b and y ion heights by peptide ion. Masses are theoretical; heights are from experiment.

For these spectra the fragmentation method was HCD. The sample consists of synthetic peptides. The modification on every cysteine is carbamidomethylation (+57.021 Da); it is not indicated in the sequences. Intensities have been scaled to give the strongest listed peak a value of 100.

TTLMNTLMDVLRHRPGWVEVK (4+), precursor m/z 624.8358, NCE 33
BEGIN PEAKS
1. (147.113,45) <y1>
2. (203.103,41) <b2>
3. (246.181,38) <y2>
4. (316.187,12) <b3>
5. (612.342,12) <y15^3>
6. (646.024,20) <y16^3>
7. (684.039,60) <y17^3>
8. (727.719,100) <y18^3>
9. (738.433,13) <y12^2>
10. (765.414,47) <y19^3>
11. (861.467,27) <y14^2>
12. (918.009,16) <y15^2>
13. (918.982,12) <b16^2>
14. (1025.554,51) <y17^2>
15. (1091.075,19) <y18^2>
END PEAKS

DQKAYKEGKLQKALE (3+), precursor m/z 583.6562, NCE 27
BEGIN PEAKS
1. (148.060,100) <y1>
2. (244.093,24) <b2>
3. (261.145,14) <y2>
4. (351.213,5) <y6^2>
5. (443.771,20) <y8^2>
6. (460.277,6) <y4>
7. (653.872,15) <y11^2>
8. (689.390,40) <y12^2>
9. (709.394,12) <b12^2>
10. (744.912,25) <b13^2>
11. (753.438,50) <y13^2>
END PEAKS

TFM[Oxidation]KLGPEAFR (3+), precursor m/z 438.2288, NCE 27
BEGIN PEAKS
1. (175.119,4) <y1>
2. (249.123,11) <b2>
3. (310.164,19) <y5^2>
4. (322.187,5) <y2>
5. (338.674,4) <y6^2>
6. (393.224,17) <y3>
7. (395.216,1) <y7^2>
8. (396.159,1) <b3>
9. (459.264,23) <y8^2>
10. (522.267,13) <y4>
11. (532.781,100) <y9^2>
12. (606.316,30) <y10^2>
13. (619.320,21) <y5>
14. (637.338,1) <b5>
15. (676.341,61) <y6>
16. (694.359,3) <b6>
17. (789.425,43) <y7>
18. (917.520,10) <y8>
END PEAKS

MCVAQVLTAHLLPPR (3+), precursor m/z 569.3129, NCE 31
BEGIN PEAKS
1. (175.119,8) <y1>
2. (272.172,5) <y2>
3. (292.078,85) <b2>
4. (366.729,12) <y6^2>
5. (369.224,100) <y3>
6. (391.147,18) <b3>
7. (402.248,5) <y7^2>
8. (452.772,8) <y8^2>
9. (462.184,4) <b4>
10. (482.309,35) <y4>
11. (509.314,17) <y9^2>
12. (556.273,2) <b10^2>
13. (558.848,22) <y10^2>
14. (590.242,1) <b5>
15. (595.393,25) <y5>
16. (622.877,16) <y11^2>
17. (658.396,63) <y12^2>
18. (689.311,3) <b6>
19. (707.930,43) <y13^2>
20. (732.452,33) <y6>
21. (787.945,14) <y14^2>
22. (803.489,24) <y7>
23. (904.536,47) <y8>
24. (1017.620,41) <y9>
25. (1116.689,19) <y10>
26. (1244.747,4) <y11>
27. (1315.784,3) <y12>
END PEAKS

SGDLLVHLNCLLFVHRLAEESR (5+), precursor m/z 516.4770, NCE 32
BEGIN PEAKS
1. (145.061,14) <b2>
2. (175.119,6) <y1>
3. (260.088,16) <b3>
4. (262.151,15) <y2>
5. (333.177,4) <y8^3>
6. (366.200,3) <y9^3>
7. (373.172,4) <b4>
8. (391.194,3) <y3>
9. (415.223,4) <y10^3>
10. (430.733,3) <y7^2>
11. (452.918,3) <y11^3>
12. (499.262,27) <y8^2>
13. (548.797,35) <y9^2>
14. (555.274,4) <b10^2>
15. (591.273,4) <y5>
16. (622.331,100) <y10^2>
17. (665.351,19) <y16^3>
18. (678.873,56) <y11^2>
19. (698.374,8) <y17^3>
20. (735.415,7) <y12^2>
21. (736.069,12) <y18^3>
22. (815.430,4) <y13^2>
23. (872.452,13) <y14^2>
24. (928.994,13) <y15^2>
25. (997.517,3) <y8>
26. (997.523,3) <y16^2>
END PEAKS

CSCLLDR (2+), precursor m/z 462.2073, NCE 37
BEGIN PEAKS
1. (175.119,100) <y1>
2. (248.070,27) <b2>
3. (290.146,30) <y2>
4. (403.230,64) <y3>
5. (408.101,11) <b3>
6. (516.314,66) <y4>
7. (676.345,66) <y5>
8. (763.377,54) <y6>
END PEAKS

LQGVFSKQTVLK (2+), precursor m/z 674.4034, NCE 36
BEGIN PEAKS
1. (147.113,53) <y1>
2. (242.150,100) <b2>
3. (260.197,51) <y2>
4. (299.171,97) <b3>
5. (359.265,10) <y3>
6. (398.240,13) <b4>
7. (402.253,7) <y7^2>
8. (460.313,25) <y4>
9. (475.787,16) <y8^2>
10. (495.274,1) <b9^2>
11. (525.321,5) <y9^2>
12. (545.308,8) <b5>
13. (553.832,19) <y10^2>
14. (588.372,25) <y5>
15. (617.861,10) <y11^2>
16. (716.466,24) <y6>
17. (760.435,5) <b7>
18. (803.499,47) <y7>
19. (888.494,5) <b8>
20. (950.567,89) <y8>
21. (989.541,7) <b9>
22. (1049.635,11) <y9>
23. (1106.657,76) <y10>
END PEAKS

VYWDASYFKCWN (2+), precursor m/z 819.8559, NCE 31
BEGIN PEAKS
1. (133.061,40) <y1>
2. (263.139,97) <b2>
3. (449.218,17) <b3>
4. (479.171,38) <y3>
5. (564.245,21) <b4>
6. (607.266,100) <y4>
7. (635.282,17) <b5>
8. (688.790,5) <y10^2>
9. (722.314,8) <b6>
10. (754.334,76) <y5>
11. (770.322,9) <y11^2>
12. (885.378,7) <b7>
13. (917.397,45) <y6>
14. (1004.429,66) <y7>
15. (1032.446,7) <b8>
16. (1075.467,48) <y8>
17. (1190.494,51) <y9>
18. (1320.572,22) <b10>
19. (1376.573,37) <y10>
END PEAKS

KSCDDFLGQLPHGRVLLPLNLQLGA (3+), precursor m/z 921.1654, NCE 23
BEGIN PEAKS
1. (147.076,6) <y2>
2. (260.160,22) <y3>
3. (388.219,17) <y4>
4. (491.192,3) <b4>
5. (501.303,5) <y5>
6. (699.827,3) <b12^2>
7. (799.480,4) <y15^2>
8. (806.388,4) <b14^2>
9. (855.923,4) <b15^2>
10. (912.465,25) <b16^2>
11. (938.567,4) <y9>
12. (969.007,100) <b17^2>
13. (1051.451,4) <b9>
14. (1074.075,14) <b19^2>
15. (1131.097,27) <b20^2>
16. (1187.639,35) <b21^2>
17. (1251.668,34) <b22^2>
18. (1317.197,4) <y24^2>
END PEAKS